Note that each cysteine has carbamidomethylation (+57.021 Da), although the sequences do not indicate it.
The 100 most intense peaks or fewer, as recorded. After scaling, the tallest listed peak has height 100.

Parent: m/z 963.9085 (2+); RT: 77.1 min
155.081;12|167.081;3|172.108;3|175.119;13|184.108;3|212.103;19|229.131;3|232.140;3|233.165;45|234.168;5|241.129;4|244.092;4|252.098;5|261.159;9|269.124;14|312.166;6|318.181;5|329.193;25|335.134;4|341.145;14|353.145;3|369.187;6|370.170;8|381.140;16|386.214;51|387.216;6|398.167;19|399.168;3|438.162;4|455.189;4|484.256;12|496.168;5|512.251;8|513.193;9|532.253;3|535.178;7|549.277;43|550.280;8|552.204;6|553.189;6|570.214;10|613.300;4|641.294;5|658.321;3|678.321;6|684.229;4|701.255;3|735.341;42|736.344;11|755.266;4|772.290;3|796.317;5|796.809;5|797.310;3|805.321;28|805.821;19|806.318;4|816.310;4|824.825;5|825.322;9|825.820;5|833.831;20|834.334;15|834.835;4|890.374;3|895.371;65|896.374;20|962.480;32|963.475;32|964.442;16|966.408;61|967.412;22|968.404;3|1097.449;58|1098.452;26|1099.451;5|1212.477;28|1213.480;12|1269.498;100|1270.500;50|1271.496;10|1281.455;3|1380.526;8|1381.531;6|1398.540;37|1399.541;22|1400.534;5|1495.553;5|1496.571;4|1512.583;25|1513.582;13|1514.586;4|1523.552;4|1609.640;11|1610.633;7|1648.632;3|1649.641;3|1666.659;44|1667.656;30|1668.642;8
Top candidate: FIGPNEGDMACGEYGPGR, probability 0.99
Mods: only the fixed ones
Chemical formula: C81H119N23O28S2
Calculated mass: 1925.8036 Da
Mass error: -0.6 ppm
Explained intensity: 84%
Protein: Coenzyme A biosynthesis bifunctional protein CoaBC (coaBC, Q5LWD4)
Stretches of unproven order: none
Peak identities: 155.08 (internal GP), 175.12 (y1), 184.11 (internal PN-CO), 212.10 (internal PN), 232.14 (y2), 233.17 (a2), 234.17 (a2 iso1), 244.09 (internal NE), 261.16 (b2), 269.12 (internal GPN), 312.17 (y3-NH3), 318.18 (b3), 329.19 (y3), 341.15 (internal PNE), 369.19 (y4-NH3), 386.21 (y4), 387.22 (y4 iso1), 398.17 (internal GPNE), 399.17 (internal GPNE iso1), 512.25 (b5-NH3), 513.19 (internal PNEGD), 532.25 (y5-NH3), 549.28 (y5), 550.28 (y5 iso1), 641.29 (b6-NH3), 658.32 (b6), 678.32 (y6), 735.34 (y7), 736.34 (y7 iso1), 796.32 (y15-H2O^2+), 805.32 (y15^2+), 805.82 (y15^2+ iso1), 806.32 (y15^2+ iso2), 824.83 (y16-H2O^2+), 825.32 (y16-NH3^2+), 825.82 (y16-NH3^2+ iso1), 833.83 (y16^2+), 834.33 (y16^2+ iso1), 834.84 (y16^2+ iso2), 890.37 (y17^2+), 895.37 (y8), 896.37 (y8 iso1), 966.41 (y9), 967.41 (y9 iso1), 1097.45 (y10), 1098.45 (y10 iso1), 1099.45 (y10 iso2), 1212.48 (y11), 1213.48 (y11 iso1), 1269.50 (y12), 1270.50 (y12 iso1), 1271.50 (y12 iso2), 1380.53 (y13-H2O), 1381.53 (y13-H2O iso1), 1398.54 (y13), 1399.54 (y13 iso1), 1400.53 (y13 iso2), 1495.55 (y14-NH3), 1512.58 (y14), 1513.58 (y14 iso1), 1514.59 (y14 iso2), 1609.64 (y15), 1610.63 (y15 iso1), 1648.63 (y16-H2O), 1649.64 (y16-NH3), 1666.66 (y16), 1667.66 (y16 iso1)

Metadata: Species in the dataset: Alteromonas macleodii and Ruegeria pomeroyi DSS-3. Sample details: strain: DSS-3; material: cells; medium: glucose + acetate. Cleavage enzyme: trypsin. The instrument used was Orbitrap Fusion.